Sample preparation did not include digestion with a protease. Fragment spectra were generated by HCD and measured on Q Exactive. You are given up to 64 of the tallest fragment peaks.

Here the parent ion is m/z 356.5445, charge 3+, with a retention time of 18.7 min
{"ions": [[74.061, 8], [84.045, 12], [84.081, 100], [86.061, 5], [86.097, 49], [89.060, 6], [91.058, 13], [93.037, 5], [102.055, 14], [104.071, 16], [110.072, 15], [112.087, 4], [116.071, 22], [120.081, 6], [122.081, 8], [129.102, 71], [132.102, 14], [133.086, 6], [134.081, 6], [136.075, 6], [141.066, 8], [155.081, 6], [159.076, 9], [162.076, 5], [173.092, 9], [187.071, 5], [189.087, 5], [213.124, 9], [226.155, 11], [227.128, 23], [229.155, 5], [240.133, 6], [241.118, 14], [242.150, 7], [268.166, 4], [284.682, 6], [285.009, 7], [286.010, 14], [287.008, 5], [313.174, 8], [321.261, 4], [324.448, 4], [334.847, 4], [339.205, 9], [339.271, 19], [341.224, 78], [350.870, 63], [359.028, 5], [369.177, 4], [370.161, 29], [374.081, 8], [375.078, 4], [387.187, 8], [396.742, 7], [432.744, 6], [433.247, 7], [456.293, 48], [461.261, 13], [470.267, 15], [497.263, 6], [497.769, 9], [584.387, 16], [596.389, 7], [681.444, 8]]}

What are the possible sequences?
KEEPKARPL
Estimated confidence: secure

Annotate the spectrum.
imm. E-H2O (84.045) | imm. K-NH3 (84.081) | imm. L/I (86.097) | imm. E (102.055) | imm. R-NH3 (112.087) | y1 (132.102) | internal PK (226.155) | y2 (229.155) | b2-H2O (240.133) | b2-NH3 (241.118) | y6^2+ (341.224) | p-NH3^3+ (350.870) | b3-H2O (369.177) | b3-NH3 (370.161) | b3 (387.187) | y7-H2O^2+ (396.742) | y4 (456.293) | y8-H2O^2+ (461.261) | y8^2+ (470.267) | y5 (584.387) | y6 (681.444)